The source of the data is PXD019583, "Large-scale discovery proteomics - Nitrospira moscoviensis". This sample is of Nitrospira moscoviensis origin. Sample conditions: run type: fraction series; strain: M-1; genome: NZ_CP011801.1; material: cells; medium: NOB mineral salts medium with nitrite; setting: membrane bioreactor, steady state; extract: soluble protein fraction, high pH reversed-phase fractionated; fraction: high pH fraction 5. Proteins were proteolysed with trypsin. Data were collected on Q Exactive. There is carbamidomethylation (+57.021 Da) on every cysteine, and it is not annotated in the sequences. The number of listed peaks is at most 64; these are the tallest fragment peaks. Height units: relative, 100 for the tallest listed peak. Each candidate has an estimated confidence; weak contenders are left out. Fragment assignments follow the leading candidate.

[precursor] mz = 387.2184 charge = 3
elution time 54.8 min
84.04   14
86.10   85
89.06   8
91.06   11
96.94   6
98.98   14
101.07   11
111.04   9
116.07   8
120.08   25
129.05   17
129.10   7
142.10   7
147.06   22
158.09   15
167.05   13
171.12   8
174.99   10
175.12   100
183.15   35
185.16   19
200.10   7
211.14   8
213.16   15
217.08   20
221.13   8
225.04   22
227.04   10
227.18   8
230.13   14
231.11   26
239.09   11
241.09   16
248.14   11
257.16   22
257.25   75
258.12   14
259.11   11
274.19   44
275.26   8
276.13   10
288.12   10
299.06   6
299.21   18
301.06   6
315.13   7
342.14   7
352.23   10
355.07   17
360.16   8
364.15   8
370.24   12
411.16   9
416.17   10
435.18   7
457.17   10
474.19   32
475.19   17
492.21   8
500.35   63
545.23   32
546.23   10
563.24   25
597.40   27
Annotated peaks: 175.12 = y_1, 274.19 = y_2, 500.35 = y_4, 597.40 = y_5, 299.21 = y_5²⁺, 276.13 = b_2, 492.21 = b_4, 563.24 = b_5, 158.09 = y_1-NH3, 257.16 = y_2-NH3, 370.24 = y_3-NH3, 258.12 = b_2-H2O, 259.11 = b_2-NH3, 360.16 = b_3-NH3, 474.19 = b_4-H2O, 545.23 = b_5-H2O, 101.07 = a_1, 248.14 = a_2, 183.15 = internal-PI-CO, 185.16 = internal-LV-CO, 211.14 = internal-PI, 213.16 = internal-LV, 217.08 = internal-TD, 227.18 = internal-IL, 288.12 = internal-TDA, 364.15 = internal-FTD, 435.18 = internal-FTDA, 84.04 = immonium Q-NH3, 86.10 = immonium L/I, 120.08 = immonium F
Call: QFTDAPILVR (firm, 99%)
PTMs: none | Formula: C53H86N14O15 | Precursor mass error: -5.5 ppm | Species: Nitrospira moscoviensis | Order not shown by the fragments: Q1-F2, T3-D4